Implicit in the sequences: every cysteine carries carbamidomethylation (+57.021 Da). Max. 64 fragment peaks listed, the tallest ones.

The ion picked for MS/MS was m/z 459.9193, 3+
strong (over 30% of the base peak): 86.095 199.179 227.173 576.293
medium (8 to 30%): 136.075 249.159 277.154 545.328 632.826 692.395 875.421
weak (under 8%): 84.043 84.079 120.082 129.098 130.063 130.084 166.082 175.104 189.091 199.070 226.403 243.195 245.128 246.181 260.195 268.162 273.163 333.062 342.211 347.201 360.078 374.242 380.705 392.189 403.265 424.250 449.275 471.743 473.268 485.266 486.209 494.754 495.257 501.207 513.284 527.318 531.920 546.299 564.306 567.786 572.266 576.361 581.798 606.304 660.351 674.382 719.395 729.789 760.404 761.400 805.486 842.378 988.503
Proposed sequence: LLYLDTFHEVK
ID confidence: near certain, 99%
Modifications: none; Elemental formula: C66H100N14O18; Bond coverage: 7 of 10; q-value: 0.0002; Protein match: GBF-interacting protein 1 N-terminal domain-containing protein (L484_014864, W9S203); Measured neutral mass: 1376.736 Da
Fragment assignments: y2 246.181, y6 760.404, y6(2+) 380.705, y7 875.421, y8 988.503, y8(2+) 494.754, y9(2+) 576.293, y10(2+) 632.826, b2 227.173, b6 719.395, y1-NH3 130.084, y4-NH3 495.257, y9-NH3(2+) 567.786, a2 199.179, int LY-CO 249.159, int LY 277.154, int DTFH 501.207, Imm-E-H2O 84.043, Imm-L/I 86.095, Imm-F 120.082, Imm-Y 136.075

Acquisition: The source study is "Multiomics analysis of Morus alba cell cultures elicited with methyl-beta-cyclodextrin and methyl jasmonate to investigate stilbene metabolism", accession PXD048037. In terms of species, the sample is from Morus alba. Sample details: material: suspension culture cells; extract: total protein, phenol extraction, tryptic digest. Digestion was done with trypsin. Data were collected with CID fragmentation on 6550 iFunnel Q-TOF LC/MS.